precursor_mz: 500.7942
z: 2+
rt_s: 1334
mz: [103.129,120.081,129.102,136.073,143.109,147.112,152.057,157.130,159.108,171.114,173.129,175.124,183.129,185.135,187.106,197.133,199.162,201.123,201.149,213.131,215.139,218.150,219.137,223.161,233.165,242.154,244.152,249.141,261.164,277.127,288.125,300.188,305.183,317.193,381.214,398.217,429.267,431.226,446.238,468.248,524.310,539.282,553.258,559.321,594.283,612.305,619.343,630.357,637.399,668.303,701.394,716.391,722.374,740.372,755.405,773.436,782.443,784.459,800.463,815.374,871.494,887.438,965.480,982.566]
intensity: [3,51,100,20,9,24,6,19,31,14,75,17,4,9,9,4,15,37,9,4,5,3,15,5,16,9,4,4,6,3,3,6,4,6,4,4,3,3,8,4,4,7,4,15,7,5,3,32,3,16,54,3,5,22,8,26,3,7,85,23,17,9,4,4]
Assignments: y3 +AAR = 317.19 | y4 +E = 446.24 | y5 +L = 559.32 | y6 +A = 630.36 | y7 +A = 701.39 | y8 +V = 800.46 | b2 +TV = 201.12 | b3 +V = 300.19 | a2 = 173.13
Putative IDs:
* TVVAALEAAR 99%
Mods: none
Precursor mass error: +2.5 ppm
Explained intensity: 34%
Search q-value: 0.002
Observed mass: 999.574 Da

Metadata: Digest: trypsin.